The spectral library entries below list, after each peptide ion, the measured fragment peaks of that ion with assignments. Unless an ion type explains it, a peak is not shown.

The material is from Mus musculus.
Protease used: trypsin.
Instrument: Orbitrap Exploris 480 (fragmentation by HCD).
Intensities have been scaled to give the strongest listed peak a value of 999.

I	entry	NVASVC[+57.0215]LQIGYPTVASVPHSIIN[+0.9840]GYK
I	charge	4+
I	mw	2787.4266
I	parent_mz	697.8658
ProductMz     norm. int.    assignment
-----------------------------------------
110.0718      157           immonium H
133.0430      128           immonium C(cam)
136.0757      835           immonium Y
147.1128      143           y1
186.1239      672           a2
199.1071      180           int(PT)
214.1189      398           b2
367.1991      145           y3
369.2161      151           int(PTVA)
402.1827      145           int(C[+57.0215]LQ)
453.2462      134           b5-H2O
482.2242      211           y4
515.2700      157           y9++
528.6184      293           y15+++
528.9523      326           y15+++ isotope
631.2899      128           b6
643.8438      123           y12++
693.3735      162           y13++
743.8996      136           y14++
792.4256      690           y15++
902.4754      197           y17++
1029.5371     999           y9
1128.6115     203           y10
1215.6284     145           y11
1286.6719     210           y12
Est. probability: 0.98

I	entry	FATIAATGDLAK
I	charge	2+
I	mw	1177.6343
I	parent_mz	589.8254
ProductMz     norm. int.    assignment
-----------------------------------------
120.0809      428           immonium F
129.1022      78            y1-H2O
147.1130      86            y1
187.1443      441           int(TI-CO)
191.1180      248           a2
197.1281      50            int(TI-H2O)
215.1391      185           int(TI)
218.1500      49            y2
219.1131      332           b2
268.1654      55            int(ATI-H2O)
286.1773      49            int(ATI)
302.1501      209           b3-H2O
320.1609      241           b3
331.2345      62            y3
415.2348      70            b4-H2O
486.2740      41            b5-H2O
503.2822      83            y5
604.3302      185           y6
675.3676      409           y7
746.4048      999           y8
859.4897      254           y9
960.5374      287           y10
1031.5748     65            y11
Est. probability: 0.99